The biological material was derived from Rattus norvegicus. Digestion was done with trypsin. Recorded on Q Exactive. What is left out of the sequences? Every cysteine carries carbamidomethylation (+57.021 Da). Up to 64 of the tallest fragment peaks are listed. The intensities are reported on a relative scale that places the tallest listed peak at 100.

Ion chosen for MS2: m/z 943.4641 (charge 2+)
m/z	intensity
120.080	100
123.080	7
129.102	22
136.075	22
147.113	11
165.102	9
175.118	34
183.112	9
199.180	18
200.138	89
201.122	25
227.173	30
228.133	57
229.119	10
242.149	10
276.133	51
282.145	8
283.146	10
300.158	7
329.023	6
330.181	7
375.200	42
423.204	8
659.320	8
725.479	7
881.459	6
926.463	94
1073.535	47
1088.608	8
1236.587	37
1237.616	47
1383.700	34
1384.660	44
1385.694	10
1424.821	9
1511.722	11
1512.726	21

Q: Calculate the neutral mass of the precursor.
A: 1884.914 Da; that is (m/z − 1.00728) times 2.

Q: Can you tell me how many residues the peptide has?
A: The peptide has 15 residues.

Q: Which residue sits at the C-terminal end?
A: Arginine (R)

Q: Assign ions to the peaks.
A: 175.118 y(1) +R, 659.320 y(5), 926.463 y(8) +PAV, 1073.535 y(9) +F, 1236.587 y(10) +Y, 1511.722 y(12) +QF, 228.133 b(2) +NL, 375.200 b(3) +F, 200.138 a(2), 276.133 internal FQ, 120.080 imm(F), 136.075 imm(Y)

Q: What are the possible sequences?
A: NLFQFYFPAVYYASR
Confidence: 0.99

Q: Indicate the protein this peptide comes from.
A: Glucose-6-phosphatase 3 (G6pc3, Q6AZ83), residues 37 to 51.

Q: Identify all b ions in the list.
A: b2 and b3.

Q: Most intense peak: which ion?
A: At m/z 120.080 the ion is imm(F), which denotes the immonium ion of phenylalanine.